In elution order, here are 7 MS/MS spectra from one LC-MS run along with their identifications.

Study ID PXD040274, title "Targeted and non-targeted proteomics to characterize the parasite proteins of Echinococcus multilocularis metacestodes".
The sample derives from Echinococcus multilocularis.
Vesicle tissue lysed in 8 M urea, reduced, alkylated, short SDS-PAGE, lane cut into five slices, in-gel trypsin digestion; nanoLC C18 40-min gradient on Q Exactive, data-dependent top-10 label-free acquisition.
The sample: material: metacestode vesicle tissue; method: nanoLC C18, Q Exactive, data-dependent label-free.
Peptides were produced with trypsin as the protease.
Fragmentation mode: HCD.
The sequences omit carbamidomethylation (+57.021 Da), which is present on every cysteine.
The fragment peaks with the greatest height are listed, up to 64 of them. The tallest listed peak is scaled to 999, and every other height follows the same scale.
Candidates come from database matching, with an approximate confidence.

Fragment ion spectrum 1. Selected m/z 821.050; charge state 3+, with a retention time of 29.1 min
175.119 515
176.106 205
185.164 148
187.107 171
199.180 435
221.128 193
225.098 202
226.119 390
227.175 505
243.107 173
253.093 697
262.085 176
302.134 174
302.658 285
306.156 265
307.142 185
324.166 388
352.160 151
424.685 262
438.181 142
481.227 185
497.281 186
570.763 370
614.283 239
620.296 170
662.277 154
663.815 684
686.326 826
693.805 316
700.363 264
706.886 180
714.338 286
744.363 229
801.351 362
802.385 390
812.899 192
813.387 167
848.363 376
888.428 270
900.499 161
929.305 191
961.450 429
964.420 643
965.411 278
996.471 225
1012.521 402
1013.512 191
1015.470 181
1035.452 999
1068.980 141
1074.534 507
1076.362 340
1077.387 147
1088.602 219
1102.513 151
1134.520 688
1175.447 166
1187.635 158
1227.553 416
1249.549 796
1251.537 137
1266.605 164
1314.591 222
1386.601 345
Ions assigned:
175.119,y1
187.107,b2
199.180,internal LI-CO
225.098,internal HS
227.175,internal LI
253.093,internal HD
306.156,b3-H2O
324.166,b3
352.160,internal HDV
424.685,b8 2+
481.227,b9 2+
663.815,b12 2+
686.326,y5
693.805,y11 2+
801.351,y6
848.363,b8
961.450,b9
964.420,y7
1035.452,y8
1068.980,y18 2+
1074.534,b10
1134.520,y9
1249.549,y10
1386.601,y11
Shortlist:
  SVHSNHADLIHDVAYDYYGQR with an M+1 precursor (secure)
Elemental formula: C108H154N32O35
Source protein: Nucleoporin seh1 A (EmuJ_000443000, A0A068XXP2)

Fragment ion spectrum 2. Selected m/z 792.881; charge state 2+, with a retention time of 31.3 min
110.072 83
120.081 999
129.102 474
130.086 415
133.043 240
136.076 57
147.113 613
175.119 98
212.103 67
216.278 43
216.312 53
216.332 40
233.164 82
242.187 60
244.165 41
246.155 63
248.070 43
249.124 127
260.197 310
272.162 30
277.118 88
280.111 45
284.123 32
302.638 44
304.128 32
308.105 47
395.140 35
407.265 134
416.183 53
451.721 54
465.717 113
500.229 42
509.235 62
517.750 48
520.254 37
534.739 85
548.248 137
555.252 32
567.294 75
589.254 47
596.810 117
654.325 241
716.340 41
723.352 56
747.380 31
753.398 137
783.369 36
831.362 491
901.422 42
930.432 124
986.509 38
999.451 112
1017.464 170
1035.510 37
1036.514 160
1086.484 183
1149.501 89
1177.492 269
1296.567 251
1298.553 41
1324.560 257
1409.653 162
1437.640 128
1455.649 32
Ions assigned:
120.081,immonium F
129.102,y1-H2O
130.086,y1-NH3
133.043,immonium C(cam)
147.113,y1
242.187,y2-H2O
248.070,internal SC
249.124,a2
260.197,y2
277.118,b2
280.111,internal CF-CO
284.123,internal PAD
308.105,internal CF
395.140,internal SCF
407.265,y3
416.183,b7 2+
465.717,b8 2+
500.229,b9-H2O 2+
509.235,b9 2+
520.254,a4
548.248,b4
567.294,y4
589.254,b10 2+
596.810,y10 2+
654.325,y5
716.340,b6
753.398,y6
783.369,precursor-H2O 2+
831.362,b7
930.432,b8
999.451,b9-H2O
1017.464,b9
1036.514,y9
1149.501,a10
1177.492,b10
1296.567,a11
1324.560,b11
1409.653,a12
1437.640,b12
Shortlist:
  FEDRPADVSCFLK with an M+1 precursor (secure)
Elemental formula: C70H106N18O22S
Source protein: Serine:threonine protein kinase N2 (EmuJ_000109100, A0A087VYQ8)

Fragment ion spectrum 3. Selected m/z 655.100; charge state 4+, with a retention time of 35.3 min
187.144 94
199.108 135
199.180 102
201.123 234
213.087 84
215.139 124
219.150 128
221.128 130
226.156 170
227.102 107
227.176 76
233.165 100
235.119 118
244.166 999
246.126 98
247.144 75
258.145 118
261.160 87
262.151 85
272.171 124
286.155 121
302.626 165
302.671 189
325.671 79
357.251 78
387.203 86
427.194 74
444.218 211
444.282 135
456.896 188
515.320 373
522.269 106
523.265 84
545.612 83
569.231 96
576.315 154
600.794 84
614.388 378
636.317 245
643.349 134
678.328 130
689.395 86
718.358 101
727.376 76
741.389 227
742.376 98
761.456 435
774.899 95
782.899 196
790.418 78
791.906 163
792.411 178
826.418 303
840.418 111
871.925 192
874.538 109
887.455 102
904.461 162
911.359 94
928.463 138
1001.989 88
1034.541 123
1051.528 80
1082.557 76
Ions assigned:
187.144,internal LT-CO
201.123,internal SL
213.087,internal PD
215.139,internal LT
219.150,internal FV-CO
226.156,y2-H2O
233.165,internal LF-CO
235.119,internal PH
244.166,y2
247.144,internal FV
258.145,internal VAS
261.160,internal LF
357.251,y3
427.194,b4-NH3
444.218,b4
444.282,y4
456.896,b13 3+
515.320,y5
523.265,b5-H2O
600.794,b11 2+
614.388,y6
636.317,b12 2+
678.328,b6
741.389,b14 2+
761.456,y7
782.899,b15-H2O 2+
791.906,b15 2+
792.411,b15 2+ M+1
871.925,b16 2+
874.538,y8
928.463,b17 2+
1001.989,b18 2+
1051.528,b19 2+
Shortlist:
  SNKNPHPGRPDAPLTCLFVASLPK with an M+1 precursor (secure)
Elemental formula: C116H186N34O33S
Source protein: Nucleolin (EmuJ_000462200, A0A068Y5C6)

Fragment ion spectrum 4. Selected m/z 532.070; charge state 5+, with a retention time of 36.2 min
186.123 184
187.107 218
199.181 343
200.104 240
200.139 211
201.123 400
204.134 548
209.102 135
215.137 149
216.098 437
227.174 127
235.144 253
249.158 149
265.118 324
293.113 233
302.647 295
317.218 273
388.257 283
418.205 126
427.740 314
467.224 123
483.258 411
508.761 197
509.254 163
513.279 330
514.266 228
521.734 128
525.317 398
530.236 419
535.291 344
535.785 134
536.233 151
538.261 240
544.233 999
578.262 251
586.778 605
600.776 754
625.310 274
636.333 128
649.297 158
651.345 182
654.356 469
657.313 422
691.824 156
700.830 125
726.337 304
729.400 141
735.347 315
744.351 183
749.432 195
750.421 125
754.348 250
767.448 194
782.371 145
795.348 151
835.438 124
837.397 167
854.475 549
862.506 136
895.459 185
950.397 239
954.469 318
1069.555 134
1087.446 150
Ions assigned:
186.123,y2-H2O
187.107,y2-NH3
199.181,internal IL-CO
201.123,internal LS
204.134,y2
209.102,internal HA
216.098,internal SQ
227.174,internal IL
265.118,a2
293.113,b2
317.218,y3
388.257,y4
427.740,y8 2+
467.224,internal SLEH
483.258,y9-NH3 2+
525.317,y5
535.291,y10 2+
536.233,b4
544.233,b8 2+
600.776,b9 2+
654.356,y6
657.313,b10 2+
691.824,b11-H2O 2+
700.830,b11 2+
735.347,b12-H2O 2+
744.351,b12 2+
749.432,y7-H2O
750.421,y7-NH3
767.448,y7
837.397,b14 2+
854.475,y8
950.397,b7
1069.555,y10
1087.446,b8
Shortlist:
  YEKDNHYHILSSVSQSLEHALGK with an M+1 precursor (secure)
Elemental formula: C117H179N33O38
Source protein: Glutamate dehydrogenase (A0A068Y8H1)

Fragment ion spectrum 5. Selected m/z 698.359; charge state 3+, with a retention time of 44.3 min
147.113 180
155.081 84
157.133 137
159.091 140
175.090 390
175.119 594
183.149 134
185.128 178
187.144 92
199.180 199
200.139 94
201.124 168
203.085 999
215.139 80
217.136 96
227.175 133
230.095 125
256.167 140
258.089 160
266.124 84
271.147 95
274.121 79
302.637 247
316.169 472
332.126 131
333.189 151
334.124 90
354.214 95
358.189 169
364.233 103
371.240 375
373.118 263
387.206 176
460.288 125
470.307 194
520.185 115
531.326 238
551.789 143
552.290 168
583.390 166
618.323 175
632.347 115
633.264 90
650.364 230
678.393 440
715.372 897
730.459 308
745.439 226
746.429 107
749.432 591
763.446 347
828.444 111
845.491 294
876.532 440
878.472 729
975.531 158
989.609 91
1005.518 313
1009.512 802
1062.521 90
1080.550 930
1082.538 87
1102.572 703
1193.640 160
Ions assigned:
175.119,y1
333.189,y3
358.189,y7 2+
618.323,y6
715.372,y7
828.444,y8
975.531,y9
Shortlist:
  SSNPITATCLAFLPGLDASR with an M+2 precursor (probable)
Elemental formula: C90H147N25O30S
Source protein: Dynein intermediate chain (A0A068Y5H7)

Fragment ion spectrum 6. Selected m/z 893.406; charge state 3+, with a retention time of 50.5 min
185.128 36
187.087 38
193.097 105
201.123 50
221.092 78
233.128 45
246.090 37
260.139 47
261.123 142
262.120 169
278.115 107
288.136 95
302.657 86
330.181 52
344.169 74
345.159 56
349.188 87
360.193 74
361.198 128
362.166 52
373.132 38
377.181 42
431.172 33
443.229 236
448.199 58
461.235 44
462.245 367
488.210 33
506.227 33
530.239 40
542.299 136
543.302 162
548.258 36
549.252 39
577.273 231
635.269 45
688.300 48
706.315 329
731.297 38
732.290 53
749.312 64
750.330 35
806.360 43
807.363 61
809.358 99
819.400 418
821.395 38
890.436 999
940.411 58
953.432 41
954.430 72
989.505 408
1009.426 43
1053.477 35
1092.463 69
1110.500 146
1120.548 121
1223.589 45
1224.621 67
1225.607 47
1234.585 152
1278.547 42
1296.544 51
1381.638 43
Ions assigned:
185.128,internal AL
193.097,a2
221.092,b2
233.128,internal PY-CO
246.090,internal NM
260.139,internal TW-CO
261.123,internal PY
262.120,internal FN
278.115,b3
288.136,internal TW
344.169,y2-NH3
345.159,internal NMV
349.188,a4
361.198,y2
373.132,internal EEN
377.181,b4
448.199,internal WFN
462.245,y3
488.210,b5-H2O
506.227,b5
577.273,y4
635.269,b6
688.300,y5-H2O
706.315,y5
731.297,b7-H2O
732.290,b7-NH3
749.312,b7
809.358,internal PYTWFN
819.400,y6
890.436,y7
989.505,y8
1009.426,b9
1092.463,b10-H2O
1120.548,y9
1234.585,y10
1278.547,b11-H2O
1296.544,b11
Shortlist:
  GYGVEENPYTWFNMVALEDTWR with an M+1 precursor (secure)
Elemental formula: C123H169N29O37S
Source protein: Spectrin alpha actinin (EmuJ_000151600, A0A087VZH0)

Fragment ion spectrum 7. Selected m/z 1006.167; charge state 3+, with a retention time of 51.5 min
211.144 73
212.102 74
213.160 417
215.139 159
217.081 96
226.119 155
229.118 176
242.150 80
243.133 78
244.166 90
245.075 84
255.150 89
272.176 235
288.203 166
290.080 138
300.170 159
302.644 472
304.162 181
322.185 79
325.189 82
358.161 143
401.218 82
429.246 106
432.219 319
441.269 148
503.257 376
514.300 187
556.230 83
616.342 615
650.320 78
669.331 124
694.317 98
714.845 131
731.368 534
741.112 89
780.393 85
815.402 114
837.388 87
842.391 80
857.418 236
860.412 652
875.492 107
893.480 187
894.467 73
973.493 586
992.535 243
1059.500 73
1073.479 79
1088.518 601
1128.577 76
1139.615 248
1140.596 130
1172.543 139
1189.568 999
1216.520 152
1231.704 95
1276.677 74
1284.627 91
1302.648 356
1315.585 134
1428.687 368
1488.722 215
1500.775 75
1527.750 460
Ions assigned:
213.160,b2
215.139,internal LT
217.081,internal TD
229.118,internal LD
243.133,internal LE
245.075,internal ED
272.176,internal WL-CO
290.080,internal CE
300.170,internal WL
304.162,y2
358.161,internal DLE
401.218,internal WLT
432.219,y3
441.269,b4
503.257,y4
616.342,y5
650.320,b11 2+
714.845,b12 2+
731.368,y6
842.391,y7-H2O
857.418,b14 2+
860.412,y7
893.480,b8
973.493,y8
992.535,b9
1088.518,y9
1139.615,b10
1172.543,y10-NH3
1189.568,y10
1284.627,y11-H2O
1302.648,y11
1428.687,b12
1488.722,y12
1527.750,b13
Shortlist:
  LVLDISDHVFCEVWLTDLEDLAQER with an M+1 precursor (secure)
Elemental formula: C134H207N33O44S
Source protein: Peptide N(4) (N acetyl beta) (EmuJ_000316900, A0A068XV94)